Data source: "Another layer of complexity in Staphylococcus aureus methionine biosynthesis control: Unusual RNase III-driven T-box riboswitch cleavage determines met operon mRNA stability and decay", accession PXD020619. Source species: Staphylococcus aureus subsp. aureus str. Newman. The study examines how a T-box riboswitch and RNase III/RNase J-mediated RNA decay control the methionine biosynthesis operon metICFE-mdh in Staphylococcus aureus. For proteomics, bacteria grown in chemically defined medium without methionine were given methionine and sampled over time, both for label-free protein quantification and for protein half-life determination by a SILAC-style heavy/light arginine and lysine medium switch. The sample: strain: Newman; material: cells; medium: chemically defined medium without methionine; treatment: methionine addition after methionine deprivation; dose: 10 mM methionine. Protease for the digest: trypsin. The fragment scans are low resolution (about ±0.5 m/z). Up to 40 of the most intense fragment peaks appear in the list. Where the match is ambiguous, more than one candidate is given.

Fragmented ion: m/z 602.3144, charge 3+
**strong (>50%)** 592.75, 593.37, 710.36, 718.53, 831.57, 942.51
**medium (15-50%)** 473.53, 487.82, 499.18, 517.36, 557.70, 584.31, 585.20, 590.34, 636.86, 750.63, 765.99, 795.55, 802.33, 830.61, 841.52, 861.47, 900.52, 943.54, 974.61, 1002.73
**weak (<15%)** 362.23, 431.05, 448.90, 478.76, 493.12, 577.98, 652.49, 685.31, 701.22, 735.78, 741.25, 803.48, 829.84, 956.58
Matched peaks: 718.53 = y7 | 831.57 = y8 | 795.55 = y15^2 | 517.36 = b5 | 861.47 = b8 | 974.61 = b9 | 487.82 = b9^2 | 636.86 = b12^2 | 956.58 = b9-H2O
Assignment: SQTTVTENIINAADSLK
Posterior probability: 90%
Mods: none
Molecular formula: C75H129N21O30
Error: -0.0 ppm
Matched intensity: 32%
Taxon: Staphylococcus aureus
Measured neutral mass: 1803.921 Da
Stretches of unproven order: S1-Q2, T3-V5, T6-N8, N11-A12, A13-K17